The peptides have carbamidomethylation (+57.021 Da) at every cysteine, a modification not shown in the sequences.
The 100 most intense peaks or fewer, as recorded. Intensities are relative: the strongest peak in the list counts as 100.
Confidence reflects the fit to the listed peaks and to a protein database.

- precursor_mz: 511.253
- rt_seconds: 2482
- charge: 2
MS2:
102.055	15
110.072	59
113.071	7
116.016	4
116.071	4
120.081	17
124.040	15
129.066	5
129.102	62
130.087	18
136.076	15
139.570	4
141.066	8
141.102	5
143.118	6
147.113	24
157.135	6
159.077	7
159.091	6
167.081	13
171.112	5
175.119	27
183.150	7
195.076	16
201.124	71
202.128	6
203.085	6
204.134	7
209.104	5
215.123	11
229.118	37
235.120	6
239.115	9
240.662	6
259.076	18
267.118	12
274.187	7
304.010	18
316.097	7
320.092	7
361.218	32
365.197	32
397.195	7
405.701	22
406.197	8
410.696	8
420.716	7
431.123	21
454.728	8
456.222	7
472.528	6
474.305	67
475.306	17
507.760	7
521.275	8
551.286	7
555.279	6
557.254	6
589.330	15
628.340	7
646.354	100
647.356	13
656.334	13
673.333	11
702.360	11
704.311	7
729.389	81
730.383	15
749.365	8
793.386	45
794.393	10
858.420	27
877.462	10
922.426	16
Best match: VEM(ox)GDLSVR
Estimated probability: 0.99
Mods: oxidation on M3 | Calculated monoisotopic mass: 1020.4910 Da | Observed mass: 1020.491 Da
Ions assigned: y1 (175.119); y2 (274.187); y3 (361.218); y4 (474.305); y5 (589.330); y6 (646.354); y7 (793.386); y7++ (397.195); y8 (922.426); b2 (229.118); y6-H2O (628.340); y7-CH4SO (729.389); y7-CH4SO++ (365.197); a2 (201.124); internal M(ox)GD (320.092); imm(E) (102.055); a2 M+1 (202.128); y4 M+1 (475.306); y6 M+1 (647.356); y7 M+1 (794.393)

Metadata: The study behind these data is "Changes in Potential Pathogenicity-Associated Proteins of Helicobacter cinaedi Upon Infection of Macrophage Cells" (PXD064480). The sample comes from Helicobacter cinaedi CCUG 18818 = ATCC BAA-847. Experimental condition: strain: ATCC BAA-847. The sample was digested using trypsin. Acquisition instrument: Q Exactive HF.